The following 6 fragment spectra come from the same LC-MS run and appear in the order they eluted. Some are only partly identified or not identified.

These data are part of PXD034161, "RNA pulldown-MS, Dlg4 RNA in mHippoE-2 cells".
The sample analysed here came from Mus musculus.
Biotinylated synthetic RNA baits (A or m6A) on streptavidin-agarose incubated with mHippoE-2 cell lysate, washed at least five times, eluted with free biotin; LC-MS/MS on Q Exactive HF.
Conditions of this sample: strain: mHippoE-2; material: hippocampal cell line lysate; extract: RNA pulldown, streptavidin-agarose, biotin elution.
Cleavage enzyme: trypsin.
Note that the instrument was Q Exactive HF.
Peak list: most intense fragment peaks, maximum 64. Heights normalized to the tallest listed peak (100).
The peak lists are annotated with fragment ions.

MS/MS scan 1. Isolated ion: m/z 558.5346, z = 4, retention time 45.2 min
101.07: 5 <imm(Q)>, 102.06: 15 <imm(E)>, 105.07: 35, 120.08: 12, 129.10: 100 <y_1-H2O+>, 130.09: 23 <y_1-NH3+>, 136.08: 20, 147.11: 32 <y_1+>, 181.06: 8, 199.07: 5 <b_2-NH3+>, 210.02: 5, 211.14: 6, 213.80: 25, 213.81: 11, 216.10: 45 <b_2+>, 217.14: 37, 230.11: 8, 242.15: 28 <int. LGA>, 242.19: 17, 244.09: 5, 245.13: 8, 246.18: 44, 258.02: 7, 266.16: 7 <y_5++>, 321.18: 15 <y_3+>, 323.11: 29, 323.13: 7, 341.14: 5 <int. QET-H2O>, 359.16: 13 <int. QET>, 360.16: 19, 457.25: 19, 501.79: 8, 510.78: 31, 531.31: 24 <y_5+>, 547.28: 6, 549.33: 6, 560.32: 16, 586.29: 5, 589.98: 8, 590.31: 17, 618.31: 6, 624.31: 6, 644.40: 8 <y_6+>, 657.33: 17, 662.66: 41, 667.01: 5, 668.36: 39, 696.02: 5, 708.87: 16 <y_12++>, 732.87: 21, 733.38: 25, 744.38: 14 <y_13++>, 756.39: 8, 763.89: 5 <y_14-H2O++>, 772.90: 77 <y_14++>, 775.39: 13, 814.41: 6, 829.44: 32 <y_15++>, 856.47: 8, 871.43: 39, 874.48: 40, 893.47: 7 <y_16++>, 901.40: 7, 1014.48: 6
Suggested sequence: SQETQLGAEDRKEDLPLSSK
Confidence: 0.99
Formula: C92H155N27O37
Matched intensity: 40%
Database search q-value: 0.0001
Protein match: Endonuclease 8-like 1 (Neil1, Q8K4Q6)
Observed mass: 2230.109 Da
Residues whose order the peaks leave open: S1-Q2, E3-T4, E9-D14, P16-L17

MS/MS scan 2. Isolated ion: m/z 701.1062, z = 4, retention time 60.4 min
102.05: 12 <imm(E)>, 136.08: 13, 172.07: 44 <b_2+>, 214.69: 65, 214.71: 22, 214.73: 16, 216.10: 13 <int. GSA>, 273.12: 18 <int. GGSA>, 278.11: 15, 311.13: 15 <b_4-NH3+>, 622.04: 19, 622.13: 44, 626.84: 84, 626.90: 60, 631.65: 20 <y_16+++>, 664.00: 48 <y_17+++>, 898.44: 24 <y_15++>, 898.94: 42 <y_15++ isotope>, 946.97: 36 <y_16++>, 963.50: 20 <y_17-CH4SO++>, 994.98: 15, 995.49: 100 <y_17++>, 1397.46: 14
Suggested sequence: GNVGIGGSAVPPPPIKHNM[Oxidation]NIGTWDEK
Confidence: 0.60
Observed mass: 2800.396 Da

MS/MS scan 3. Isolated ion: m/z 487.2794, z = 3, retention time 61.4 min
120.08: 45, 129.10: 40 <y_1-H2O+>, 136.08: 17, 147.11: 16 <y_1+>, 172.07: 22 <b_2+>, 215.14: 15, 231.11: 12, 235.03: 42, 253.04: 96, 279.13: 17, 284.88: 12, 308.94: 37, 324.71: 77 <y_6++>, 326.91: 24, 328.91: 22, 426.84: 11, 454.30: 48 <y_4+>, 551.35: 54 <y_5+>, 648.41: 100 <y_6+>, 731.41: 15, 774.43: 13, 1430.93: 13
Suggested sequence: GNVGIGGSAVPPPPIK
Confidence: 0.90
Formula: C66H110N18O19
Matched intensity: 48%
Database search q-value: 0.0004
Protein match: YTH domain-containing family protein 3 (Ythdf3, Q8BYK6)
Observed mass: 1458.816 Da
Residues whose order the peaks leave open: G1-N2, V3-V10, P13-I15

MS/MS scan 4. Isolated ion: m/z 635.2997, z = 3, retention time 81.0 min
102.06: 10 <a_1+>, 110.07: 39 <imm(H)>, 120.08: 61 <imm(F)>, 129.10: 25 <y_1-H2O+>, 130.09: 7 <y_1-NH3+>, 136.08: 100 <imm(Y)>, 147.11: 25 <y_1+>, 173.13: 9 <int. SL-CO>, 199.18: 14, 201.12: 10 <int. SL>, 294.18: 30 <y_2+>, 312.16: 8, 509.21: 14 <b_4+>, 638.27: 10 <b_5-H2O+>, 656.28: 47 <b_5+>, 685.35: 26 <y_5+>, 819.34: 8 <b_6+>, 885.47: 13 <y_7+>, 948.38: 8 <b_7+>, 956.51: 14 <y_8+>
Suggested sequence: EHQNFYEASLEYVFK
Confidence: 0.99
Formula: C89H122N20O27
Matched intensity: 95%
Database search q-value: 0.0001
Protein match: Rho GTPase-activating protein 42 (Arhgap42, B2RQE8)
Observed mass: 1902.877 Da
Residues whose order the peaks leave open: E1-N4, S9-L10, E11-V13

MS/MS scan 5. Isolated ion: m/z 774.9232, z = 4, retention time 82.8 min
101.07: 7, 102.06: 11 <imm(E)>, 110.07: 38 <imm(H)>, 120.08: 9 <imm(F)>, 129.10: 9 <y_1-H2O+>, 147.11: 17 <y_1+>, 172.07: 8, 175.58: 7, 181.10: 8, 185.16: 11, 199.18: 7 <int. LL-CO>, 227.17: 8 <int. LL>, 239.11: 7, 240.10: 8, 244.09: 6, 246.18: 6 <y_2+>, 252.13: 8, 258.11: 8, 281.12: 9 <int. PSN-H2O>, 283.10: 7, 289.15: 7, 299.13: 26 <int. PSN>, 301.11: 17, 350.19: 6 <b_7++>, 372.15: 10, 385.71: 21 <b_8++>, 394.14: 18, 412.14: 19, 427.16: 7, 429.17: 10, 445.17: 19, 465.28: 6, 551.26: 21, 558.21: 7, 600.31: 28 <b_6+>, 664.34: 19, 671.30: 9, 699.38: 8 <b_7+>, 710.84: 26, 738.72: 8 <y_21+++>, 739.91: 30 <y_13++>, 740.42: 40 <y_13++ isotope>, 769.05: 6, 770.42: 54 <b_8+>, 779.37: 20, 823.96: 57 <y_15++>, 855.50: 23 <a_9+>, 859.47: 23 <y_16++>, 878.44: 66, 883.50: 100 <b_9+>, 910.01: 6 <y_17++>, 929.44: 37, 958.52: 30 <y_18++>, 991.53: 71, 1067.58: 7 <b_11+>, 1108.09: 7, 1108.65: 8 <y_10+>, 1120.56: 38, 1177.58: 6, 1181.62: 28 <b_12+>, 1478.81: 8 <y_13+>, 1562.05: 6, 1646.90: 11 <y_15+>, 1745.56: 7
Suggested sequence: RASGVEVALPSNPTAPAPLC[Carbamidomethyl]PHGPTLLFVK
Confidence: 0.90
Formula: C140H226N38O39S
Matched intensity: 54%
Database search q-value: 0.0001
Protein match: rRNA N(6)-adenosine-methyltransferase ZCCHC4 (Zcchc4, Q8BKW4)
Observed mass: 3095.664 Da
Residues whose order the peaks leave open: R1-E6, P10-S11, P16-A17, P18-C20, P21-F28

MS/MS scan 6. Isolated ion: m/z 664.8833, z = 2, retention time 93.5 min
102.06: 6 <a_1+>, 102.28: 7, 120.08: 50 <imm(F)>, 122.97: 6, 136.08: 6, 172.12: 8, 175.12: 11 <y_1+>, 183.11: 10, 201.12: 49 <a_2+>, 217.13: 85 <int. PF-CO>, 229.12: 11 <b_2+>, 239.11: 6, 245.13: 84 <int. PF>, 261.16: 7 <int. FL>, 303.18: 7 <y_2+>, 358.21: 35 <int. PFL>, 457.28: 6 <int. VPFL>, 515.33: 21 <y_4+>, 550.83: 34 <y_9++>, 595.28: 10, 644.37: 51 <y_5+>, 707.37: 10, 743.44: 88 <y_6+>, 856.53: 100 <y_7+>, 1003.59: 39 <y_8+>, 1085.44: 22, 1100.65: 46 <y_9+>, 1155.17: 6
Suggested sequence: EVPFLVELVQR
Confidence: 0.99
Formula: C62H101N15O17
Matched intensity: 89%
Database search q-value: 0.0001
Protein match: Endonuclease V (Endov, Q8C9A2)
Observed mass: 1327.752 Da
Residues whose order the peaks leave open: E1-V2, L8-V9